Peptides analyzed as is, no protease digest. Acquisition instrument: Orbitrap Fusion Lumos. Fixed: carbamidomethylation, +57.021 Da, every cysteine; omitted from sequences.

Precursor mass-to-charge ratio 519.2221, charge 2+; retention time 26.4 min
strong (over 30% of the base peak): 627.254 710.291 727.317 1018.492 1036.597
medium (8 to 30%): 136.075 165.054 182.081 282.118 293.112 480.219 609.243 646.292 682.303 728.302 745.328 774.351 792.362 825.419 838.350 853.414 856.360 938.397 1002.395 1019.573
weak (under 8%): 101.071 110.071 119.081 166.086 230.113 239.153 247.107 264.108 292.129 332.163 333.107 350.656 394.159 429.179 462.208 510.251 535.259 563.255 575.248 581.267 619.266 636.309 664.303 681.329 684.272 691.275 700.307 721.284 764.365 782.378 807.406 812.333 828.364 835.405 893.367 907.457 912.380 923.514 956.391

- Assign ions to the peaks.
  immonium Q = 101.071 | immonium H = 110.071 | immonium Y = 136.075 | y1 = 182.081 | b3-H2O = 264.108 | b3 = 282.118 | y2-H2O = 292.129 | y2-NH3 = 293.112 | y3-NH3 = 394.159 | b5-H2O = 462.208 | b5 = 480.219 | b6-CH4SO = 563.255 | int. PTM[Oxidation]TQ = 575.248 | b6-H2O = 609.243 | b6 = 627.254 | b7-CH4SO = 664.303 | a7 = 700.307 | b7-H2O = 710.291 | b7 = 728.302 | b8-CH4SO = 792.362 | a8 = 828.364 | b8-H2O = 838.350 | b8 = 856.360

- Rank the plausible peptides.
  1) SGHPTM[Oxidation]TQY 0.99

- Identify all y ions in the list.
  y1.